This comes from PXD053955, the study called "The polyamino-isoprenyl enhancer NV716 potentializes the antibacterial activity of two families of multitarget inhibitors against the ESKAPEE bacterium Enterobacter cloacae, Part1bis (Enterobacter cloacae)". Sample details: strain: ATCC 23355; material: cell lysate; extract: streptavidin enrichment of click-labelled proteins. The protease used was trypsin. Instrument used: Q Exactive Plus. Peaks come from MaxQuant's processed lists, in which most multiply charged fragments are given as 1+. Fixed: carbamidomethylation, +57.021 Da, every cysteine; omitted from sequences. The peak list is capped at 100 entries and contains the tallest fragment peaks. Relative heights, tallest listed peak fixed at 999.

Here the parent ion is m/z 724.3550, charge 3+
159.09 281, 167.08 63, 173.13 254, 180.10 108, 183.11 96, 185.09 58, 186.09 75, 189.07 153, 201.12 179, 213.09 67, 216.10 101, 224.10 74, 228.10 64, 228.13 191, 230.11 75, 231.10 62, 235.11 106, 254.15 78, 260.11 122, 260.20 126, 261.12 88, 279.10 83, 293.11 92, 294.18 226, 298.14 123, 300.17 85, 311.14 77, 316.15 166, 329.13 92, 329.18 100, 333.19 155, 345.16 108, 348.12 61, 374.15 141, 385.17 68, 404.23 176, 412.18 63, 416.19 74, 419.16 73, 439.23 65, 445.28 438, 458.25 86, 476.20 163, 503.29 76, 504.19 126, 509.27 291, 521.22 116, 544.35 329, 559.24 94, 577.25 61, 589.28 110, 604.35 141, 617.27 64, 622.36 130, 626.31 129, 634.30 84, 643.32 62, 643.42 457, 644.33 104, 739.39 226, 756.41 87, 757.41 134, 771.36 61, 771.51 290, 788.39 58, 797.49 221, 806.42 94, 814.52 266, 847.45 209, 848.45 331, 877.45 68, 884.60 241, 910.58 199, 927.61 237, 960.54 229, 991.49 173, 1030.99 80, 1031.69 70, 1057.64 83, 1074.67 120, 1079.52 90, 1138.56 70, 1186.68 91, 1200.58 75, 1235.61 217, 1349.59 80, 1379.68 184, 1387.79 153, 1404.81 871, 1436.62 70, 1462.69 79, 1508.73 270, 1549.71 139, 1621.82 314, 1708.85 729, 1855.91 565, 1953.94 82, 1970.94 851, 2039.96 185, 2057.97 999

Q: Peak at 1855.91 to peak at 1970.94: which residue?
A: With a residue mass of 115.03, aspartate (D) matches the gap of 115.03.

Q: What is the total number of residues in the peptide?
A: Its length is 18 residues.

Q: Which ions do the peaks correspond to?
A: a2 = 173.13 | b2-H2O = 183.11 | b2 = 201.12 | y2 = 294.18 | b3-H2O = 298.14 | b3 = 316.15 | ISQ internal = 329.18 | y3-H2O = 404.23 | y4 = 509.27 | y5-H2O = 604.35 | y5 = 622.36 | y7-NH3 = 847.45 | y11 = 1379.68 | b12 = 1436.62 | y12 = 1508.73 | b13 = 1549.71 | y13 = 1621.82 | y14 = 1708.85 | y15 = 1855.91 | y16 = 1970.94 | y17-H2O = 2039.96 | y17 = 2057.97

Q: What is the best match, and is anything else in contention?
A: LSDFSLEEDRDEIISQFK
Match probability: 0.99

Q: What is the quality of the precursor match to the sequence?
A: The mass error is +0.1 ppm, as the calculated m/z is 724.3549.

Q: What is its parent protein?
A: Cytosine-specific methyltransferase (HWQ14_02120, A0A7H8UAQ8), residues 54 to 71.